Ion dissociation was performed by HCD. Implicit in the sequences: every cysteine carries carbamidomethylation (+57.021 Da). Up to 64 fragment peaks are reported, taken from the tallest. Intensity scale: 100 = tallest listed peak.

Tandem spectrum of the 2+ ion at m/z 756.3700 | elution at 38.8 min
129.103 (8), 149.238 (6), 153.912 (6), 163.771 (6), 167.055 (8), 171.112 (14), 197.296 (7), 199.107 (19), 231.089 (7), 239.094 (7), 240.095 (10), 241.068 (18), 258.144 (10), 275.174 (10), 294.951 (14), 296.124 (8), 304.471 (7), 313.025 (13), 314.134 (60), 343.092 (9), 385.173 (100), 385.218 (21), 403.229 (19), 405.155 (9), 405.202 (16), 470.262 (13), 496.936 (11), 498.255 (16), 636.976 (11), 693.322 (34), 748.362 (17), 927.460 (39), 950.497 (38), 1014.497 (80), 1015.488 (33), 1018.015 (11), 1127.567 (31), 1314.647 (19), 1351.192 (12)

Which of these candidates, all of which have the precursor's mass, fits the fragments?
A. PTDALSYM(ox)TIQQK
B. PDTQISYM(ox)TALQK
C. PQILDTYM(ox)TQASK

A.

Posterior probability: 0.99
Identified fragments: y1-H2O+ (129.103), a2+ (171.112), b2+ (199.107), y2-NH3+ (258.144), y2+ (275.174), b3-H2O+ (296.124), b3+ (314.134), b4+ (385.173), y3-H2O+ (385.218), y3+ (403.229), a5+ (470.262), b5+ (498.255), b7+ (748.362), y7+ (927.460), y8-CH4SO+ (950.497), y8+ (1014.497), y9+ (1127.567)